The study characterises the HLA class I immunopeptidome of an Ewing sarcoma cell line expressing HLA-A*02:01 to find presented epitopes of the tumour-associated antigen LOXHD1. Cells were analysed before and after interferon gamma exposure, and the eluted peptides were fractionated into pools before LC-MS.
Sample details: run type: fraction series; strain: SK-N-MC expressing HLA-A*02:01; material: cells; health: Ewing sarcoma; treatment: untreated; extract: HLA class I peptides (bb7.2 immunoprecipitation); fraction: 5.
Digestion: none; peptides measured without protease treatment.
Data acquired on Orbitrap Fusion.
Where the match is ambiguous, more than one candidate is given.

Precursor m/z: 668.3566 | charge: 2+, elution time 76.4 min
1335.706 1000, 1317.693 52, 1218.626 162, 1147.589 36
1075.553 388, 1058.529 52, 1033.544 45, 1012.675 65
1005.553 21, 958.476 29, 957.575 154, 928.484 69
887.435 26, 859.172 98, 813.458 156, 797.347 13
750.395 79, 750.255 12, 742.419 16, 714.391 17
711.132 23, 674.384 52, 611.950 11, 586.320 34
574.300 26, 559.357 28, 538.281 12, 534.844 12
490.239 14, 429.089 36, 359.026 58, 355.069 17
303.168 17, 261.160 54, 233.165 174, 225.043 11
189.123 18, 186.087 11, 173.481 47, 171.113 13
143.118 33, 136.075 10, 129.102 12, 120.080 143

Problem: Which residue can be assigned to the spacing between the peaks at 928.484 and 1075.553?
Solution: Between the peaks lies a gap of 147.069, matching phenylalanine (F), for which the residue mass is 147.068.

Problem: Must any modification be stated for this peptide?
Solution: The answer is no.

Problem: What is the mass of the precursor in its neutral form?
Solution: The expression (m/z − 1.00728) × 2 evaluates to 1334.699 Da.

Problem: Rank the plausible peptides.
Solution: FIFDARPSVNAV
Certainty: 0.99
Close rivals: none found

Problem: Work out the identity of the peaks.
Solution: immonium F = 120.080, y2-H2O+ = 171.113, int NA = 186.087, y2+ = 189.123, a2+ = 233.165, b2+ = 261.160, y3+ = 303.168, int FDAR = 490.239, y10++ = 538.281, b10++ = 574.300, y6+ = 586.320, y7+ = 742.419, b6+ = 750.395, y8+ = 813.458, y9+ = 928.484, a9+ = 1005.553, b9+ = 1033.544, y10-NH3+ = 1058.529, y10+ = 1075.553, b10+ = 1147.589, b11+ = 1218.626, prec+ = 1335.706

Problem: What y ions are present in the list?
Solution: y2, y3, y6, y7, y8, y9 and y10.

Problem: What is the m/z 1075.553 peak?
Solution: That's y10+ at m/z 1075.553, in other words the last 10 residues (FDARPSVNAV), charge 1+.

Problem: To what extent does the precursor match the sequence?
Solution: The m/z calculates to 668.3564, so the error is +0.3 ppm.

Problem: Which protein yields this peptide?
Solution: Phosphatidylinositol-3,5-bisphosphate 3-phosphatase MTMR2 (MTMR2, Q13614), residues 317 to 328.